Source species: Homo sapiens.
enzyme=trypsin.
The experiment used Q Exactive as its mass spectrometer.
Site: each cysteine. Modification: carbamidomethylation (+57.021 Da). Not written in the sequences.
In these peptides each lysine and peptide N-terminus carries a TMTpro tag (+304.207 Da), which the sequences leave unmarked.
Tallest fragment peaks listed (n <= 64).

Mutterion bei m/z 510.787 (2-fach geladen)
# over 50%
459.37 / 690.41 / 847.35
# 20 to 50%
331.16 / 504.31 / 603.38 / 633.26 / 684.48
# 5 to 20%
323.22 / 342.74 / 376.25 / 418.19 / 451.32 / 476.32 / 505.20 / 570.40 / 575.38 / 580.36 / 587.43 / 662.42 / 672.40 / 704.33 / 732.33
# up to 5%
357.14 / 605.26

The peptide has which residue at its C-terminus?
S, serine.

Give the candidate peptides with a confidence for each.
AQVSPQS
How sure: highly likely
Other possibilities: n/a

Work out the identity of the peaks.
331.16 y3
376.25 b1
418.19 y4
476.32 a2
504.31 b2
575.38 a3
603.38 b3
662.42 a4
672.40 b4-H2O
690.41 b4

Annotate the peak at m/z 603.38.
That peak, m/z 603.38, is b3: the first 3 residues (AQV), charge 1+.

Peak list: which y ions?
y3 and y4.